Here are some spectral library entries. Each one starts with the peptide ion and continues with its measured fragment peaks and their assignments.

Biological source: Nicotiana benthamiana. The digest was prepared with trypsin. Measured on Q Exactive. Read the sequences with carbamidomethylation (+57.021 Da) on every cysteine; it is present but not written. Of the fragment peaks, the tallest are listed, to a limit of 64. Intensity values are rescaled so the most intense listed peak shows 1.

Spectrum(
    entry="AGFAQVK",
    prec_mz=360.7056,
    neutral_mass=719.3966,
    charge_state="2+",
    ms2=[(101.071, 0.45, "a(2)"), (102.055, 0.07), (110.071, 0.07), (112.087, 0.03), (113.071, 0.03), (120.081, 1.00, "imm. F"), (129.066, 0.21, "b(2)"), (129.102, 0.42, "y(1)-H2O"), (130.086, 0.25, "y(1)-NH3"), (131.081, 0.03), (136.076, 0.17), (141.102, 0.03), (142.123, 0.08), (143.118, 0.09), (147.113, 0.29, "y(1)"), (158.092, 0.03), (159.113, 0.11), (169.133, 0.03), (173.128, 0.06), (175.119, 0.21), (177.102, 0.22, "int GF-CO"), (183.077, 0.03), (183.149, 0.05), (185.104, 0.05), (187.144, 0.73), (191.118, 0.06, "int FA-CO"), (195.113, 0.04), (200.103, 0.20, "int AQ"), (200.139, 0.03), (205.097, 0.11, "int GF"), (215.138, 0.06), (218.655, 0.03), (219.113, 0.05, "int FA"), (223.107, 0.09), (240.134, 0.06), (241.165, 0.03), (246.181, 0.21, "y(2)"), (254.161, 0.15), (258.144, 0.08), (276.131, 0.07, "b(3)"), (288.203, 0.04), (293.160, 0.04), (296.678, 0.07, "y(5)++"), (299.171, 0.06, "int AQV"), (338.183, 0.03), (347.170, 0.13, "b(4)"), (356.230, 0.08, "y(3)-H2O"), (357.211, 0.10, "y(3)-NH3"), (374.239, 0.07, "y(3)"), (387.191, 0.04), (404.187, 0.04), (415.728, 0.08), (434.255, 0.27), (436.302, 0.06), (445.276, 0.45, "y(4)"), (464.298, 0.07), (481.324, 0.04), (564.362, 0.05), (592.348, 0.26, "y(5)"), (614.344, 0.05), (649.366, 0.30, "y(6)"), (693.398, 0.07), (721.398, 0.06), (739.408, 0.03)]
)
Posterior probability: 0.99

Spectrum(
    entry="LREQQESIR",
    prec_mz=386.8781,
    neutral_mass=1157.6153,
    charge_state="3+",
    ms2=[(101.071, 0.27, "imm. Q"), (102.055, 0.36, "imm. E"), (110.071, 0.40), (112.087, 0.12, "imm. R-NH3"), (115.087, 0.11), (116.071, 0.08), (120.081, 0.09), (129.066, 0.15), (129.102, 0.50), (130.086, 0.13), (136.076, 0.24), (141.066, 0.08), (143.118, 0.19), (147.113, 0.19), (157.108, 0.12, "y(1)-H2O"), (158.092, 0.19, "y(1)-NH3"), (159.076, 0.14), (173.128, 0.24, "int SI-CO"), (175.119, 1.00, "y(1)"), (201.123, 0.36, "int SI"), (204.135, 0.12), (208.635, 0.12), (237.801, 0.12), (240.098, 0.08), (240.134, 0.07), (241.081, 0.07), (250.153, 0.08), (253.165, 0.41, "b(2)-NH3"), (255.146, 0.09, "b(4)-H2O++"), (264.150, 0.15, "b(4)++"), (270.192, 0.25, "b(2)"), (272.664, 0.08), (288.203, 0.26, "y(2)"), (322.164, 0.13), (331.197, 0.07), (333.187, 0.16), (371.241, 0.10, "a(3)"), (375.235, 0.96, "y(3)"), (399.234, 0.15, "b(3)"), (416.261, 0.23), (426.183, 0.07), (446.273, 0.12), (465.759, 0.09), (486.267, 0.19, "y(4)-H2O"), (488.235, 0.21), (490.263, 0.07), (497.241, 0.23), (499.300, 0.10, "a(4)"), (504.277, 0.52, "y(4)"), (505.288, 0.10), (505.756, 0.11), (506.245, 0.19), (513.734, 0.09), (514.760, 0.18, "y(8)-NH3++"), (522.246, 0.11), (523.273, 0.10, "y(8)++"), (527.293, 0.36, "b(4)"), (544.292, 0.16), (557.305, 0.12), (597.301, 0.13), (615.311, 0.19, "y(5)-NH3"), (632.339, 0.09, "y(5)"), (634.314, 0.23), (655.353, 0.13, "b(5)")]
)
Posterior probability: 0.99

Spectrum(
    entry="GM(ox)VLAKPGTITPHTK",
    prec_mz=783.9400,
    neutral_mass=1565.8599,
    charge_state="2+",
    ms2=[(110.072, 0.09, "imm. H"), (115.022, 0.07), (124.039, 0.08), (129.102, 0.54, "y(1)-H2O"), (130.087, 0.03, "y(1)-NH3"), (136.076, 0.04), (147.076, 0.06), (147.113, 0.09, "y(1)"), (160.042, 0.08), (175.119, 0.07), (178.053, 0.35), (188.037, 0.11), (200.139, 0.11, "int AK"), (204.135, 0.07), (205.064, 0.47, "b(2)"), (210.025, 0.08), (220.064, 0.15), (234.108, 0.07), (235.119, 0.17, "int PH"), (240.134, 0.18, "b(3)-CH4SO"), (248.160, 0.09, "y(2)"), (276.102, 0.03), (276.137, 0.03, "a(3)"), (304.133, 0.60, "b(3)"), (313.224, 0.03, "int LAK"), (315.202, 0.07), (325.224, 0.06), (330.147, 0.05), (335.155, 0.07), (353.218, 0.12, "b(4)-CH4SO"), (375.171, 0.11), (385.219, 0.07, "y(3)"), (389.224, 0.03, "a(4)"), (396.261, 0.07), (404.190, 0.03), (417.216, 0.15, "b(4)"), (424.255, 0.22, "b(5)-CH4SO"), (443.231, 0.04), (460.261, 0.12, "a(5)"), (464.262, 0.09, "y(4)-H2O"), (482.273, 0.38, "y(4)"), (488.255, 0.13, "b(5)"), (533.235, 0.06), (540.314, 0.03, "y(10)++"), (583.318, 0.07, "y(5)"), (621.431, 0.06), (632.370, 0.06, "y(12)++"), (676.738, 0.13), (679.381, 0.03, "y(6)-NH3"), (684.058, 0.07), (694.036, 0.07), (714.999, 0.03), (740.368, 0.06), (742.927, 0.11), (751.938, 0.38, "p-CH4SO++"), (774.407, 0.05), (774.926, 0.10, "p-H2O++"), (775.418, 0.07, "p-NH3++"), (933.518, 0.15, "y(9)-H2O"), (951.525, 1.00, "y(9)"), (1079.618, 0.19, "y(10)"), (1085.588, 0.08), (1150.657, 0.20, "y(11)"), (1263.730, 0.08, "y(12)")]
)
Posterior probability: 0.99

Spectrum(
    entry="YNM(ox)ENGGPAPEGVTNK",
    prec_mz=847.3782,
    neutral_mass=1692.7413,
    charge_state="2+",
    ms2=[(110.072, 0.10), (129.102, 0.31, "y(1)-H2O"), (130.086, 0.07, "y(1)-NH3"), (136.076, 0.41, "imm. Y"), (147.113, 0.15, "y(1)"), (175.119, 0.03), (178.053, 0.03), (195.088, 0.04), (226.119, 0.03, "int GPA"), (227.103, 0.03, "int PE"), (233.092, 0.06), (259.074, 0.03, "int M(ox)E-H2O"), (261.087, 0.03, "b(2)-NH3"), (261.156, 0.19, "y(2)"), (262.087, 0.06, "int NM(ox)"), (277.085, 0.10, "int M(ox)E"), (278.113, 0.23, "b(2)"), (284.125, 0.06, "int PEG"), (358.150, 0.08), (361.152, 0.04, "b(3)-CH4SO"), (362.202, 0.42, "y(3)"), (383.193, 0.11, "int PEGV"), (391.126, 0.13, "int NM(ox)E"), (408.123, 0.03, "b(3)-NH3"), (425.150, 0.14, "b(3)"), (461.272, 0.03, "y(4)"), (518.294, 0.27, "y(5)"), (537.166, 0.03, "b(4)-NH3"), (554.188, 0.07, "b(4)"), (617.474, 0.03), (676.393, 0.08), (686.805, 0.04), (688.965, 0.03), (701.254, 0.03), (705.979, 0.04), (706.109, 0.03), (708.225, 0.04, "b(6)-NH3"), (726.376, 0.09, "y(7)-H2O"), (727.363, 0.09, "y(7)-NH3"), (728.925, 0.09), (744.388, 1.00, "y(7)"), (747.237, 0.03), (747.367, 0.03), (753.270, 0.06), (755.467, 0.12), (761.995, 0.03), (762.890, 0.03), (765.249, 0.07, "b(7)-NH3"), (787.467, 0.09), (794.190, 0.03), (806.859, 0.03), (811.472, 0.20), (815.433, 0.04, "y(8)"), (817.118, 0.05), (820.921, 0.06), (862.327, 0.07), (887.347, 0.07), (912.478, 0.41, "y(9)"), (933.340, 0.03, "b(9)-NH3"), (969.499, 0.19, "y(10)"), (1026.521, 0.32, "y(11)"), (1123.520, 0.03), (1140.570, 0.25, "y(12)"), (1269.602, 0.11, "y(13)")]
)
Posterior probability: 0.99

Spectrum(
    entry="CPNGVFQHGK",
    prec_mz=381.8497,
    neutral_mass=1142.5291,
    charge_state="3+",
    ms2=[(101.071, 0.10, "imm. Q"), (102.055, 0.20), (106.032, 0.05), (110.072, 0.48, "imm. H"), (112.087, 0.07), (115.087, 0.06), (116.016, 0.07), (120.081, 1.00, "imm. F"), (129.066, 0.09), (129.102, 0.81, "y(1)-H2O"), (130.086, 0.21, "y(1)-NH3"), (133.043, 0.19, "a(1)"), (136.076, 0.40), (141.102, 0.06), (143.118, 0.21), (147.113, 0.27, "y(1)"), (158.091, 0.08), (165.102, 0.05), (169.097, 0.06), (172.071, 0.07), (175.087, 0.05), (175.119, 0.39), (177.102, 0.06), (183.149, 0.06), (186.123, 0.07, "y(2)-H2O"), (187.108, 0.08, "y(2)-NH3"), (193.097, 0.08), (195.089, 0.08), (197.128, 0.08), (200.070, 0.07), (201.124, 0.05), (204.134, 0.21, "y(2)"), (212.102, 0.08), (213.070, 0.07), (226.119, 0.05), (230.150, 0.05), (240.134, 0.09), (248.160, 0.09), (249.097, 0.06), (254.150, 0.05), (272.134, 0.05), (276.166, 0.11), (289.163, 0.08), (303.205, 0.07), (308.664, 0.07, "y(5)++"), (322.187, 0.09), (323.174, 0.08), (328.506, 0.05, "y(9)+++"), (341.193, 0.22, "y(3)"), (352.655, 0.11), (367.203, 0.06), (402.245, 0.08), (404.225, 0.07), (411.144, 0.06, "b(4)-H2O"), (428.252, 0.08), (429.156, 0.15, "b(4)"), (432.254, 0.05), (452.226, 0.09, "y(4)-NH3"), (464.799, 0.10), (472.277, 0.05), (507.795, 0.11), (528.225, 0.06, "b(5)"), (579.327, 0.09), (616.318, 0.16, "y(5)")]
)
Posterior probability: 0.99

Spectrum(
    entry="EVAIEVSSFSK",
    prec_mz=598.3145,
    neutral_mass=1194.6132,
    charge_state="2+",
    ms2=[(101.071, 0.11), (102.055, 0.20, "a(1)"), (110.072, 0.19), (115.087, 0.07), (120.081, 0.45, "imm. F"), (129.091, 0.12), (129.102, 0.60, "y(1)-H2O"), (130.066, 0.06), (130.086, 0.15, "y(1)-NH3"), (136.076, 0.73), (143.118, 0.51, "int VA-CO"), (147.113, 0.26, "y(1)"), (157.133, 0.29, "int AI-CO"), (159.091, 0.08), (171.112, 0.17, "int VA"), (171.149, 0.14), (173.128, 0.09), (175.119, 0.29), (183.113, 0.34), (185.128, 0.16, "int AI"), (187.144, 0.11), (199.180, 0.45), (201.087, 0.07), (201.123, 1.00, "a(2)"), (207.113, 0.07, "int SF-CO"), (211.108, 0.16, "b(2)-H2O"), (215.139, 0.18, "int IE-CO"), (227.175, 0.12), (229.118, 0.37, "b(2)"), (232.140, 0.11), (234.145, 0.17, "y(2)"), (235.107, 0.08, "int SF"), (243.134, 0.19, "int IE"), (244.166, 0.10), (254.150, 0.07), (256.128, 0.07), (261.157, 0.06), (282.145, 0.16, "b(3)-H2O"), (298.140, 0.13), (300.155, 0.19, "b(3)"), (314.173, 0.09, "int AIE"), (367.234, 0.13), (381.213, 0.11, "y(3)"), (388.230, 0.06), (395.230, 0.09, "b(4)-H2O"), (442.277, 0.19), (468.245, 0.16, "y(4)"), (478.253, 0.07), (539.333, 0.10), (541.347, 0.08), (555.276, 0.29, "y(5)"), (557.304, 0.13), (638.385, 0.10), (654.345, 0.34, "y(6)"), (707.346, 0.47), (713.394, 0.08), (765.378, 0.13, "y(7)-H2O"), (783.389, 0.58, "y(7)"), (813.385, 0.09), (820.429, 0.07), (856.493, 0.08), (896.472, 0.19, "y(8)"), (967.508, 0.37, "y(9)"), (998.526, 0.15)]
)
Posterior probability: 0.99